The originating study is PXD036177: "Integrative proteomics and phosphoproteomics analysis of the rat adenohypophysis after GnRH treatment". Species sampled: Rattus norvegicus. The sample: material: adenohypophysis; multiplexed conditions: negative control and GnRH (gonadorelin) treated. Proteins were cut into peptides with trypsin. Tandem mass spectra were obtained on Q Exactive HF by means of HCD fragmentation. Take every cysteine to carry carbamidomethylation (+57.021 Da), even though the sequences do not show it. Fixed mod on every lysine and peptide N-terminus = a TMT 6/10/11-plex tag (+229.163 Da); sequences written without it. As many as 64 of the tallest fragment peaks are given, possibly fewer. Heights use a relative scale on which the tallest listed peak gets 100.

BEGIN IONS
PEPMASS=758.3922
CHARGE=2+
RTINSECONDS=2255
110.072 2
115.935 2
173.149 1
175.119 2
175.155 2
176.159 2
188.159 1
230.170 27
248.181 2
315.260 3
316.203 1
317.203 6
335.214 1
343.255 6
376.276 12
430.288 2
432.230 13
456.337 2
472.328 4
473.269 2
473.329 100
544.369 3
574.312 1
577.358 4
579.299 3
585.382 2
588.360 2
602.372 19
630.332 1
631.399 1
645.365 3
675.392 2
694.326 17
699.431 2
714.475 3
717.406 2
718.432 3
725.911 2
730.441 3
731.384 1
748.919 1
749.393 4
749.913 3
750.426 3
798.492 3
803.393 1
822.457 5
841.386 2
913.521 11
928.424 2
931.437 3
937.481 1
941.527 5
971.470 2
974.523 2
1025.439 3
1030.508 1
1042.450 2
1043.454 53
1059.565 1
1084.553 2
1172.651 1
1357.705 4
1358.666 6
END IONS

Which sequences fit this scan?
  SDFDFSDPK - very high

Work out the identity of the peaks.
- y2, 473.329
- b7, 1043.454
- intact tag, 230.170
- b4, 694.326
- b2, 432.230
- y1, 376.276
- b1, 317.203
- y5, 822.457
- precursor-H2O++, 749.393
- b3, 579.299
- b7-H2O, 1025.439
- b5, 841.386
- b6, 928.424
- y7, 1084.553
- y3, 588.360
- y4, 675.392
- y6, 937.481
Apparently also in the isolation window: LIENVDPEK, charge 2, m/z 757.95; its peaks: b2 456.337, b3 585.382, y3 602.372, b5 798.492, b6 913.521